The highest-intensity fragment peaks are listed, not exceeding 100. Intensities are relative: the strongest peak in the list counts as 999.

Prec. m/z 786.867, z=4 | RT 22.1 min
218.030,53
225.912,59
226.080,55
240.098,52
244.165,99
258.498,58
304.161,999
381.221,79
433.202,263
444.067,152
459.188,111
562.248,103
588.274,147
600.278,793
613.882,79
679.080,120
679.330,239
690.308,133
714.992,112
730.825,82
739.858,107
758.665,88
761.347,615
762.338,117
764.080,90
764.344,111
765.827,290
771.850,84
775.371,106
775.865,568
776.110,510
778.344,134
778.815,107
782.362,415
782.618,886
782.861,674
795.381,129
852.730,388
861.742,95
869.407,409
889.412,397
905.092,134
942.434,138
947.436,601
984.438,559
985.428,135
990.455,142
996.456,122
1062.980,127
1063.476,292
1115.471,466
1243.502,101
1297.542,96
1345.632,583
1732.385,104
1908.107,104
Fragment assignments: [(304.161, "y2 +ER"), (433.202, "y3 +E"), (562.248, "y4 +E"), (690.308, "y5 +Q"), (761.347, "y6 +A"), (889.412, "y7 +Q"), (1345.632, "y11"), (730.825, "y12(2+) +D"), (852.730, "y23(3+)"), (588.274, "b5"), (600.278, "b12(2+)"), (764.344, "b15(2+) +GRD"), (947.436, "b26(3+)"), (990.455, "b27(3+) +E"), (996.456, "b10-18"), (1062.980, "b20-17(2+)"), (782.362, "p-17(4+)"), (782.618, "p-17(4+)+i"), (1063.476, "b20-17(2+)+i")]
Potential peptides:
- TSNERPGSGQGQGRDRDTQNLQAQEEER at M+1: 0.90
Formula: C121H199N47O52
Cleavages seen: 12 of 27
Protein match: Smad nuclear-interacting protein 1 (SNIP1, Q8TAD8)
Residues: 152-179
Neutral mass: 3143.439 Da (M+1 peak)
Order taken from the database: T1-R5, P6-Q12, G13-D15, T18-L21

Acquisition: The sample under study is from Homo sapiens. Sample details: strain: U2OS; treatment: hydroxyurea; time: 24 h; extract: His10-SUMO-2 conjugate purification (denaturing). The proteins had been digested by trypsin. MS2 fragmentation method: HCD.